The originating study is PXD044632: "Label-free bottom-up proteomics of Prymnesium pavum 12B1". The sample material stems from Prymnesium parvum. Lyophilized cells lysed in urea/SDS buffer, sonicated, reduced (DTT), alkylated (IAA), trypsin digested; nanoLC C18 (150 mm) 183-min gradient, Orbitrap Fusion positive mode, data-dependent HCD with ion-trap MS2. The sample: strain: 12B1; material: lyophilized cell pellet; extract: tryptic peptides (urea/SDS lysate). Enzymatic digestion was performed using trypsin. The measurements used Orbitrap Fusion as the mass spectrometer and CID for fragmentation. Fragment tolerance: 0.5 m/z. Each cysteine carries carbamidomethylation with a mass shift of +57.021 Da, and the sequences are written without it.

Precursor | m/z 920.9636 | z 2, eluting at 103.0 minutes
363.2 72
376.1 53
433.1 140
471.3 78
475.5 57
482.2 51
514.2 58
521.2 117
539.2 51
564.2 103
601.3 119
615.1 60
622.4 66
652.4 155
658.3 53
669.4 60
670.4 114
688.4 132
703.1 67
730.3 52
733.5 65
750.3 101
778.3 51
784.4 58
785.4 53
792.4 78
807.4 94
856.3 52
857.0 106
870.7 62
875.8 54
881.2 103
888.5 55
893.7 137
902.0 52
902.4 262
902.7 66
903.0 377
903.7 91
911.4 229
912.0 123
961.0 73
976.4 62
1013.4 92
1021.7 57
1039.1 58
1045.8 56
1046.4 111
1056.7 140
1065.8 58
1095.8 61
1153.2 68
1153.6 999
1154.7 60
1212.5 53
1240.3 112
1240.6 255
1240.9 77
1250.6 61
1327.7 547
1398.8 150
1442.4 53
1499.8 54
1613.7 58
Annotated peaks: y5 at 475.5; y6 at 622.4; y8 at 792.4; y9 at 893.7; y10 at 1056.7; y11 at 1153.6; y12 at 1240.6; y13 at 1327.7; y14 at 1398.8; y15 at 1499.8; y15++ at 750.3; y16++ at 807.4; b5 at 514.2; b6 at 601.3; b7 at 688.4; b7-H2O at 670.4; p-H2O++ at 912.0; y11 M+1 at 1154.7
ID: LDITASSPYTGLFEAGAK
Estimated confidence: 99%
PTMs: none
Elemental formula: C83H129N19O28
Monoisotopic mass: 1839.9254 Da
Explained intensity: 45%
Bonds covered: 11 of 17
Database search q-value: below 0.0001
Protein match: Uncharacterized protein (AB1Y20_019832, A0AB34JW83)
Organism: Prymnesium parvum
Stretches of unproven order: L1-D2, G11-L12, E14-K18